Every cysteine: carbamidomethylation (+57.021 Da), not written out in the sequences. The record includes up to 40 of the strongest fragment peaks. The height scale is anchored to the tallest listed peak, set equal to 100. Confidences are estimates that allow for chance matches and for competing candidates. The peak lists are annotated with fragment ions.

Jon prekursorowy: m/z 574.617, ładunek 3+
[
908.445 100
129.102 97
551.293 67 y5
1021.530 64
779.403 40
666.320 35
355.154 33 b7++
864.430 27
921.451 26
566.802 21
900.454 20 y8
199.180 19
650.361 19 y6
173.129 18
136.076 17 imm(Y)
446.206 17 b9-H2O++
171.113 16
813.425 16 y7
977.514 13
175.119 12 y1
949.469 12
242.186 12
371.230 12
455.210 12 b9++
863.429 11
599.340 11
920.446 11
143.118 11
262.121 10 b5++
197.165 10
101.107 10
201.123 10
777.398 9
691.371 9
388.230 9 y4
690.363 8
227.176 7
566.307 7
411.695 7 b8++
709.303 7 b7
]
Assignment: RGDGHADLSYVYAAAR, confident
Modified residues: none; Molecular formula: C74H112N24O24; Theoretical neutral mass: 1720.8281 Da; Matched intensity: 28%; Cleavages seen: 8 of 15; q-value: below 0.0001

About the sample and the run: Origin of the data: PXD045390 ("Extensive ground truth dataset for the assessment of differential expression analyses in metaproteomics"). The digesting enzyme was trypsin. These are HCD spectra acquired on Orbitrap Exploris 480.